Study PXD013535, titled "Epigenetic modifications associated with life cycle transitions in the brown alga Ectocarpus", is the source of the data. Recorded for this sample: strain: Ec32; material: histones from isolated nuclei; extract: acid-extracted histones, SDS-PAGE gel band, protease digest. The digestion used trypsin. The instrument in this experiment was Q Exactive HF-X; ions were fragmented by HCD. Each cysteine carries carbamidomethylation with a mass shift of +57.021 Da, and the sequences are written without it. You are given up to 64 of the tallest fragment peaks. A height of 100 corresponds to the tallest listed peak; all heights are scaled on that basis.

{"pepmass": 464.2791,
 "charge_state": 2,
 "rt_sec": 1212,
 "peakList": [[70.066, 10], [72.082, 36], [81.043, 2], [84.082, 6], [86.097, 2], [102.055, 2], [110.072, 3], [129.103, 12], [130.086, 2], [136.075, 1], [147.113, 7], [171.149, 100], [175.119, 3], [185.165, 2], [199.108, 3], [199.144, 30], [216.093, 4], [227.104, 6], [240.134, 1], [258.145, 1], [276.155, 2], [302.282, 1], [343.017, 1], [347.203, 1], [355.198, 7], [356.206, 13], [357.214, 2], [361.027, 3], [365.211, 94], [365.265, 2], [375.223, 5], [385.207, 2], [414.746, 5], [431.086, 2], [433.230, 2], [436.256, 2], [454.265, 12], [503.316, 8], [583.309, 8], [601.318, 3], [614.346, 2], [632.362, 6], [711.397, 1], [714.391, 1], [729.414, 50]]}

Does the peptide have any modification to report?
No, nothing to report.

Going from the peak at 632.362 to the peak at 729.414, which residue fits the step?
Spacing 97.052 -> proline (P), residue mass 97.053.

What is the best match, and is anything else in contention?
VVPEKVEK
Certainty: 99%
Could also be: none found

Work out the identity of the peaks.
70.07 (imm P), 72.08 (imm V), 84.08 (imm K-NH3), 102.06 (imm E), 129.10 (y1-H2O), 130.09 (y1-NH3), 147.11 (y1), 171.15 (a2), 199.11 (PE-CO internal), 199.14 (b2), 227.10 (PE internal), 258.15 (y2-H2O), 276.16 (y2), 355.20 (PEK internal), 356.21 (y6-H2O++), 357.21 (y3-H2O), 365.21 (y6++), 375.22 (y3), 414.75 (y7++), 454.27 (VPEK internal), 503.32 (y4), 583.31 (PEKVE internal), 614.35 (y5-H2O), 632.36 (y5), 711.40 (y6-H2O), 729.41 (y6)